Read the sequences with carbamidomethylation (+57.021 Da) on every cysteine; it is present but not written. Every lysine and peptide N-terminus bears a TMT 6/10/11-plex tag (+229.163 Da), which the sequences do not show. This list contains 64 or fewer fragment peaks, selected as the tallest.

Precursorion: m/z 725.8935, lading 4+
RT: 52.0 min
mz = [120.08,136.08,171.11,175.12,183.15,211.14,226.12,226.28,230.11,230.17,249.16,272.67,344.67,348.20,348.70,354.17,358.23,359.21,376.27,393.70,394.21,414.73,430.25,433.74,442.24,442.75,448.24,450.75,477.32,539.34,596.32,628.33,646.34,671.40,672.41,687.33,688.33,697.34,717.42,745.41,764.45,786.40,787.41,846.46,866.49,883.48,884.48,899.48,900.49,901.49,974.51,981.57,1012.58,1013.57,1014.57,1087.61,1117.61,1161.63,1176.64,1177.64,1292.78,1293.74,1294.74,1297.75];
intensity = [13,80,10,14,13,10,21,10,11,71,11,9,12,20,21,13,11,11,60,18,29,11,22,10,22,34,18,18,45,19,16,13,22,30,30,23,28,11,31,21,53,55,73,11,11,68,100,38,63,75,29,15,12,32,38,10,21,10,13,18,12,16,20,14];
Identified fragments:
y1 +K	376.27
y2 +Y	539.34
y4 +PQ	764.45
y7 +PQQ	1117.61
b2 +SM	448.24
b4 +PT	646.34
b5 +V	745.41
b6 +T	846.46
b7 +Q	974.51
b8 +I	1087.61
b10 +PL	1297.75
b4-H2O	628.33
a5	717.42
internal PQQ	354.17
Imm-Y	136.08
cleaved tag	230.17
Interpretation: SMPTVTQIPLEGSNVPQQPQYK (prob. 99%)
Formula: C123[13C]8H212N30[15N]2O39S | Calculated mass: 2899.5519 Da | Precursor error: -2.4 ppm | Explained intensity: 29% | Cleavages seen: 11 of 21 | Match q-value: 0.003 | Residues the ladder does not order: S1-M2, P3-T4, P9-L10, E11-V15, P16-Q18, P19-Q20

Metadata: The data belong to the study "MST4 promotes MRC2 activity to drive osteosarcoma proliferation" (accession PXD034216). The analysed material came from Homo sapiens. Protease for the digest: trypsin. Precursors were fragmented using HCD; instrument: Orbitrap Fusion.